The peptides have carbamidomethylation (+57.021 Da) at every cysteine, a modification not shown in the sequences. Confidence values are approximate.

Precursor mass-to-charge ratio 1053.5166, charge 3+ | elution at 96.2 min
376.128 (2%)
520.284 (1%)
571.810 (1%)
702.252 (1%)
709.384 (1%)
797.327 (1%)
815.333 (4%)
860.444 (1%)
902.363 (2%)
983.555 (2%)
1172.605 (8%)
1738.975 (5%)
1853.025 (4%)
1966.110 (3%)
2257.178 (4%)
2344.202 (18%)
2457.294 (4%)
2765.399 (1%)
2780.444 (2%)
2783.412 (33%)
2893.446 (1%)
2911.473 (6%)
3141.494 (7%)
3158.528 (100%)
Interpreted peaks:
3158.528	prec
2783.412	y25
2344.202	y21
1172.605	y21²⁺
2911.473	y26
1738.975	y16
1853.025	y17
815.333	b7
2257.178	y20
2457.294	y22
1966.110	y18
902.363	b8
983.555	y18²⁺
376.128	b3
702.252	b6
520.284	y4
797.327	b7-H2O
2765.399	y25-H2O
2893.446	y26-H2O
Assignment: SCQPNDISCMLNPILSVSHTAISLPTFR
Confidence in the match: highly likely, 90%
Modified residues: only the fixed ones; Molecular formula: C135H220N38O43S3; Theoretical neutral mass: 3157.5359 Da; Bond coverage: 9 of 27; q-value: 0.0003; From protein: Fibulin-1 (fbln1, A0A6P6JCM0); Residues: 560-587

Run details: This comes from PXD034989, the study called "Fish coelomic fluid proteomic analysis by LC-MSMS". For digestion, trypsin was used. Note that the instrument was timsTOF Pro.